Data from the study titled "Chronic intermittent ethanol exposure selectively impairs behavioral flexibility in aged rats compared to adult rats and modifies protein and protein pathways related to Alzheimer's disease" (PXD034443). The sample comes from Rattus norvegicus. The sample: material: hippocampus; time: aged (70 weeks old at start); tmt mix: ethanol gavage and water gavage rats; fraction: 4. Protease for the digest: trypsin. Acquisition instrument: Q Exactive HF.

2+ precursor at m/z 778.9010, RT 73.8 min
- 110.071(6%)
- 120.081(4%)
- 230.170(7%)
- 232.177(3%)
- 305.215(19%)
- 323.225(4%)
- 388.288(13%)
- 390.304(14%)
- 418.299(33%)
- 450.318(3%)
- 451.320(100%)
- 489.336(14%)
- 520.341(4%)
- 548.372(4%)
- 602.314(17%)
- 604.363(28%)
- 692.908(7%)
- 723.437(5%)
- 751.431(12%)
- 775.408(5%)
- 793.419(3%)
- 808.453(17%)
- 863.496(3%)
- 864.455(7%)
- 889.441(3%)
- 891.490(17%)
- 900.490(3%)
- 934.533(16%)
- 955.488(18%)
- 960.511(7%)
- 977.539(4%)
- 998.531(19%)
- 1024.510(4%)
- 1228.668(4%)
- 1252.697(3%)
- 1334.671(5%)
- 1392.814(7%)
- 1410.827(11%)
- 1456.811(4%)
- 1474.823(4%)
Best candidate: [TMTpro]-IADFGM[Oxidation]C[Trioxidation]K[TMTpro]
Posterior probability: 0.45
Other candidates: [TMTpro]-LADFGM[Oxidation]C[Trioxidation]K[TMTpro] - 0.45
Annotated peaks for the leading candidate:
* 451.320 = y1
* 418.299 = b1
* 604.363 = b3
* 305.215 = intact tag
* 955.488 = b6
* 891.490 = b6-CH4SO
* 808.453 = b5
* 602.314 = y2
* 489.336 = b2
* 390.304 = a1
* 751.431 = b4
* 723.437 = a4
* 120.081 = imm F
* 889.441 = y5-CH4SO